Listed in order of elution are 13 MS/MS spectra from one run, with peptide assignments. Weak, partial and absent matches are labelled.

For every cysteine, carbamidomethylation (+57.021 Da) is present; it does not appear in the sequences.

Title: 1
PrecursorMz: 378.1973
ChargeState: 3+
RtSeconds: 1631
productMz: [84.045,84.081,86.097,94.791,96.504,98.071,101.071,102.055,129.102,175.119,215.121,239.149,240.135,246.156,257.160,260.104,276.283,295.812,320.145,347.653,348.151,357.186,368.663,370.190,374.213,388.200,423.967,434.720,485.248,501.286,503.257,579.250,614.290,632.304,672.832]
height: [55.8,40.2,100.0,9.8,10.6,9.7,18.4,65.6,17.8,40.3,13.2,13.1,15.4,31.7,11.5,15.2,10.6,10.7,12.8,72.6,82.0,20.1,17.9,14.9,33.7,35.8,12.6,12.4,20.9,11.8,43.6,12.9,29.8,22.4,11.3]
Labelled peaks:
immonium E-H2O: 84.045
immonium K-NH3: 84.081
immonium L/I: 86.097
immonium Q: 101.071
immonium E: 102.055
y1: 175.119
b2-H2O: 239.149
b2-NH3: 240.135
y2: 246.156
b2: 257.160
int QM: 260.104
y3-NH3: 357.186
b3-H2O: 370.190
y3: 374.213
b3: 388.200
y4-H2O: 485.248
b4: 501.286
y4: 503.257
y5-H2O: 614.290
y5: 632.304
Putative peptide: KQMIEEQAR
Confidence in the match: very strong, 99%
Calculated mass: 1131.5706 Da; Order not shown by the fragments: K1-Q2

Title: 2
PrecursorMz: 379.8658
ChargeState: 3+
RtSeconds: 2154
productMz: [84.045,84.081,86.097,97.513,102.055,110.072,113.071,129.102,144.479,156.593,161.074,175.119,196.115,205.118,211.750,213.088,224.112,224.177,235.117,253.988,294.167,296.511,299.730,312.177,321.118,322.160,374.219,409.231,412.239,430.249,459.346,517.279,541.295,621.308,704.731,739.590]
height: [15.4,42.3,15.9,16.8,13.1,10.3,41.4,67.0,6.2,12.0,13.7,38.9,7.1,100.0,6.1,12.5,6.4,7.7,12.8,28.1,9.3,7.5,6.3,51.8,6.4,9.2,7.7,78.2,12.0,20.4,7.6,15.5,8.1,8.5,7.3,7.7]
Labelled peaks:
immonium K-NH3: 84.081
immonium L/I: 86.097
immonium H: 110.072
y2^2+: 156.593
a2: 161.074
y1: 175.119
y3^2+: 205.118
int PD: 213.088
int PH: 235.117
y2-H2O: 294.167
y2: 312.177
y3: 409.231
b4-H2O: 412.239
b4: 430.249
b5: 517.279
y5: 621.308
Putative peptide: GMKLSPDPHR
Confidence in the match: very strong, 99%
Calculated mass: 1136.5761 Da; Order not shown by the fragments: G1-L4, P6-D7

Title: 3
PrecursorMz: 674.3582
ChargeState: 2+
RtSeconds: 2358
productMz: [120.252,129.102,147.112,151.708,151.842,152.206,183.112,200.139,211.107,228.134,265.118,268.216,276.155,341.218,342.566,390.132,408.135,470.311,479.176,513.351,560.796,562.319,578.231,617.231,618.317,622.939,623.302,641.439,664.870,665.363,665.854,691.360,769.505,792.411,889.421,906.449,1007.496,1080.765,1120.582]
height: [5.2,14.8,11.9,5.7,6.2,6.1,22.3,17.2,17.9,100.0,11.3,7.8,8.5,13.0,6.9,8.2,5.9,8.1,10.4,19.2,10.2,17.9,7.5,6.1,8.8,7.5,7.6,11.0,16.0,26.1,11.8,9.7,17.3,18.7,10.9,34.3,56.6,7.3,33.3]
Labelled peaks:
y1-H2O: 129.102
y1: 147.112
a2: 200.139
b2-NH3: 211.107
b2: 228.134
y2: 276.155
b3: 341.218
y10^2+: 560.796
y5: 562.319
y6: 691.360
y7: 792.411
y8-NH3: 889.421
y8: 906.449
y9: 1007.496
y10: 1120.582
Putative peptide: LNLTNTEGTKEK
Confidence in the match: very strong, 99%
Calculated mass: 1346.7042 Da; Order not shown by the fragments: L1-N2, G8-K10

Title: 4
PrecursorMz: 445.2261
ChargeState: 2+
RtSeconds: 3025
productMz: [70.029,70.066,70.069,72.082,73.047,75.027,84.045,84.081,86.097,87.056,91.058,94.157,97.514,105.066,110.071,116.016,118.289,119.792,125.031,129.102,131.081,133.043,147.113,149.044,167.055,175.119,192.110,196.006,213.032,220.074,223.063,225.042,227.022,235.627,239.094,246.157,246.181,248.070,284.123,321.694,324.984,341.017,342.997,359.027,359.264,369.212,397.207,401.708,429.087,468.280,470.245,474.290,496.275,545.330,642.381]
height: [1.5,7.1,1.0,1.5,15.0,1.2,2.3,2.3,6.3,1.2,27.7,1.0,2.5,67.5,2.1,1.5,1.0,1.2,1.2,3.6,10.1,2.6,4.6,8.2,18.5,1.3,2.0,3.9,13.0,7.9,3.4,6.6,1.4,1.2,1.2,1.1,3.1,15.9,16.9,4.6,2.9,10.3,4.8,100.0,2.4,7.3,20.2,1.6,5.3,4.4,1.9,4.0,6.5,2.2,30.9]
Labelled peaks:
immonium P: 70.066
immonium V: 72.082
immonium K-NH3: 84.081
immonium L/I: 86.097
y1-H2O: 129.102
immonium C(cam): 133.043
y1: 147.113
a2: 220.074
y2: 246.181
b2: 248.070
y6^2+: 321.694
y3: 359.264
y7^2+: 401.708
y4: 474.290
y5: 545.330
y6: 642.381
Putative peptide: SCPADLVK
Confidence in the match: very strong, 99%
Calculated mass: 888.4375 Da; Order not shown by the fragments: none

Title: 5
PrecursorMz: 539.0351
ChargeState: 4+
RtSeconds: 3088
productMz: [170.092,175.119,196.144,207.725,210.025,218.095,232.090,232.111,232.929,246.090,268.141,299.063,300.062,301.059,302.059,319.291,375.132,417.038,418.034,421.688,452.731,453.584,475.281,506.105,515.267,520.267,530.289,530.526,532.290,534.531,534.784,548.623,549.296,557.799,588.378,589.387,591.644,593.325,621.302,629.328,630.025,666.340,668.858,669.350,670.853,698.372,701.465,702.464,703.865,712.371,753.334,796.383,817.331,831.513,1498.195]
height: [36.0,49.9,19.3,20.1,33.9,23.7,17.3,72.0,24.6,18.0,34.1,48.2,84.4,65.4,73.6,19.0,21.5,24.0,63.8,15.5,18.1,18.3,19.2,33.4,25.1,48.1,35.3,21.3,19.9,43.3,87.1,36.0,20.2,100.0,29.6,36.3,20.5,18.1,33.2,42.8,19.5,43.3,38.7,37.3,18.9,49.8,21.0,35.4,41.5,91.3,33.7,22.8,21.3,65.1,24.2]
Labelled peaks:
y1: 175.119
b2: 268.141
y9^2+: 452.731
y4: 475.281
y5-NH3: 515.267
b9^2+: 520.267
y5: 532.290
precursor-H2O^4+: 534.531
precursor-NH3^4+: 534.784
y16^3+: 548.623
y11-NH3^2+: 549.296
y11^2+: 557.799
y17^3+: 591.644
y18^3+: 629.328
b12^2+: 668.858
y13-NH3^2+: 670.853
b13-NH3^2+: 703.865
b13^2+: 712.371
b7: 796.383
Putative peptide: [Gln->pyro-Glu]-QRLESAQSRPISSPTGSGRR
Confidence in the match: very strong, 99%
Calculated mass: 2152.1097 Da; Order not shown by the fragments: Q1-R2, S5-Q7, S8-R9, P10-I11, P14-T15, S17-R19

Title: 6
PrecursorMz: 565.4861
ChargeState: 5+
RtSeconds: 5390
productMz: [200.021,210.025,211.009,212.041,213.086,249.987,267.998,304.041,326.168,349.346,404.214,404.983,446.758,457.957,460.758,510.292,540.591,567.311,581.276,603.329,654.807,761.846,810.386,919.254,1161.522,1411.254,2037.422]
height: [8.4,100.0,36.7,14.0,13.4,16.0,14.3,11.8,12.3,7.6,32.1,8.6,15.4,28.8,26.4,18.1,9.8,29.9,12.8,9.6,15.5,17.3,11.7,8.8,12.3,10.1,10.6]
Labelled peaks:
b6^2+: 326.168
b8^2+: 404.214
b9^2+: 460.758
b10^2+: 510.292
y14^3+: 540.591
b11^2+: 567.311
y10^2+: 581.276
y11^2+: 654.807
y13^2+: 761.846
y14^2+: 810.386
y10: 1161.522
Putative peptide: RTAANHVGLVNAPDVFTDEADRPETK
Confidence in the match: strong, 90%
Calculated mass: 2822.3947 Da; Order not shown by the fragments: R1-H6, V7-G8, D14-V15, T17-K26

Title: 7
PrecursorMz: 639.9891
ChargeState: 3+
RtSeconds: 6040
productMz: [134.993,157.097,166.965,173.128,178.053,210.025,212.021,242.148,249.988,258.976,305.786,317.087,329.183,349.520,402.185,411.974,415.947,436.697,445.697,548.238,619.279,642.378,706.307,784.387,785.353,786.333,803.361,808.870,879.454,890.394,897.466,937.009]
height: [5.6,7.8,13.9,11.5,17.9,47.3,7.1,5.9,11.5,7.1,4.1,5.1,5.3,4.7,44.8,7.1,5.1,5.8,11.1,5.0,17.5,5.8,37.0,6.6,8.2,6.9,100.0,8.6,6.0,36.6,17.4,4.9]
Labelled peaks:
a2: 173.128
int LQ: 242.148
int SLQ: 329.183
y8^2+: 402.185
y9-H2O^2+: 436.697
y9^2+: 445.697
y6: 619.279
b6: 642.378
y7: 706.307
y8-H2O: 785.353
y8-NH3: 786.333
y8: 803.361
y9: 890.394
b9-H2O: 897.466
Putative peptide: LSLQTVDGTLSPSGNSGER
Confidence in the match: strong, 90%
Calculated mass: 1916.9439 Da; Order not shown by the fragments: L1-V6, D7-L10, G14-R19

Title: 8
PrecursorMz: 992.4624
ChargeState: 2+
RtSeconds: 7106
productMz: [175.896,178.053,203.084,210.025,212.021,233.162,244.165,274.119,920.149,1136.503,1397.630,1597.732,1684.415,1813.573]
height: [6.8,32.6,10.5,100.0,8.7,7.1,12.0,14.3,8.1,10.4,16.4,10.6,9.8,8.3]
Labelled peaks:
b2: 203.084
y2: 244.165
b3: 274.119
y10: 1136.503
y12: 1397.630
y14: 1597.732
Putative peptide: AMALAEFNSTSNTSWEPK
Confidence in the match: strong, 90%
Calculated mass: 1982.9044 Da; Order not shown by the fragments: A1-M2, A5-E6, F7-N8, S9-E16, P17-K18

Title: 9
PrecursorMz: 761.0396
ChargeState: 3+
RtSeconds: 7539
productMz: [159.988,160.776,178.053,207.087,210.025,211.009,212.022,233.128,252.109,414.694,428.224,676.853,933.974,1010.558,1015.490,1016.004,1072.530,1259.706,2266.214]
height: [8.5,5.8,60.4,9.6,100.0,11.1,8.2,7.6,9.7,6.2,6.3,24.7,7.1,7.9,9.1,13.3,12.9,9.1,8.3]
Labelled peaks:
b2: 252.109
y11^2+: 676.853
y16^2+: 933.974
y17^2+: 1015.490
y18^2+: 1072.530
Putative peptide: HNYSNVVDYMDREVLLTGR
Confidence in the match: weak, 60%

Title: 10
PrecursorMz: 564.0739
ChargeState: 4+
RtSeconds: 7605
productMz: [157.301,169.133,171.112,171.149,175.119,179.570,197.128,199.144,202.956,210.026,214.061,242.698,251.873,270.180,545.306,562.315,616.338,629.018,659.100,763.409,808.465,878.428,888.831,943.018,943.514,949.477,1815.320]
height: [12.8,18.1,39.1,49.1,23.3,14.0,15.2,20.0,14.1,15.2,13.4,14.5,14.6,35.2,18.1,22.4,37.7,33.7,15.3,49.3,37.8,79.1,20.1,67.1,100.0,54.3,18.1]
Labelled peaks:
int VP-CO: 169.133
b2: 171.112
int VV-CO: 171.149
y1: 175.119
int VP: 197.128
int VV: 199.144
b3: 270.180
y4: 545.306
y5: 616.338
y16^3+: 629.018
y6: 763.409
y7: 878.428
y16^2+: 943.018
y16^2+ isotope: 943.514
y8: 949.477
Putative peptide: GLVVPVLRDVQKADFAQIER
Confidence in the match: strong, 90%
Calculated mass: 2252.2641 Da; Order not shown by the fragments: G1-L2, P5-K12, Q17-E19

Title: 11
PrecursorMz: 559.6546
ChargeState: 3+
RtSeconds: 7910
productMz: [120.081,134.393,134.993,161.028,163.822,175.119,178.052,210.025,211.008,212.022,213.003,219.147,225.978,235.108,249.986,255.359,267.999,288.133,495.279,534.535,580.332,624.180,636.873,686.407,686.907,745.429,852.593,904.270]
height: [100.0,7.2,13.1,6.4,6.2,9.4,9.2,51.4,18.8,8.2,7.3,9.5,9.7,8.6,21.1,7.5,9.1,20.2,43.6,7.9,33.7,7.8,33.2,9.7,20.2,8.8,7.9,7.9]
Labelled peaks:
immonium F: 120.081
y1: 175.119
int SF: 235.108
b3-H2O: 288.133
y8^2+: 495.279
y10^2+: 580.332
y11^2+: 636.873
y12^2+: 686.407
y6: 745.429
Putative peptide: ASFVLGIPFSEVRVR
Confidence in the match: strong, 90%
Calculated mass: 1675.9410 Da; Order not shown by the fragments: A1-F3, G6-I7, P8-F9, S10-V14

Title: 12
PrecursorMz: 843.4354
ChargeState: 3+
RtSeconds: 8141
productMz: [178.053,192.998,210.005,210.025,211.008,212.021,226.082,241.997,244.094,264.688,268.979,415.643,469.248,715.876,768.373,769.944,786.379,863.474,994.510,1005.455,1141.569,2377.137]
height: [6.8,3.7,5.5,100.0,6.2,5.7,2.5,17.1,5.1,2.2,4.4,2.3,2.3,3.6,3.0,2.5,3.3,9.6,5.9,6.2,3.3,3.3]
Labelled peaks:
b2-H2O: 226.082
b2: 244.094
b6-H2O: 768.373
b6: 786.379
y7: 863.474
y8: 994.510
y9: 1141.569
Putative peptide: ENIWKDPQKTFFMPFAPYIR
Confidence in the match: strong, 90%
Calculated mass: 2527.2722 Da; Order not shown by the fragments: E1-N2, I3-D6, P7-F11, P14-R20

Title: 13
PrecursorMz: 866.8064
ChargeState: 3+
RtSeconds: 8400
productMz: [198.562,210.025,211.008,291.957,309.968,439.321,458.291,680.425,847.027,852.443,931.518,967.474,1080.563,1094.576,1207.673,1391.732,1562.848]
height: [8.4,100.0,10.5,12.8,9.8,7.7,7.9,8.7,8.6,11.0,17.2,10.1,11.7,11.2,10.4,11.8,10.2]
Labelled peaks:
y8: 852.443
b8: 931.518
y9: 967.474
y10: 1080.563
b9: 1094.576
b10: 1207.673
y13: 1391.732
Putative peptide: IDYKNALIYLPTLIDADVGTYVK
Confidence in the match: strong, 90%
Calculated mass: 2597.3993 Da; Order not shown by the fragments: I1-I8, P11-L13, A16-K23

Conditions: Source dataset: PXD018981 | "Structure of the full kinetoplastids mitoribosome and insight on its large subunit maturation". The study's record names Leishmania tarentolae and Trypanosoma cruzi cruzi. The digesting enzyme was trypsin. MS used: Q Exactive.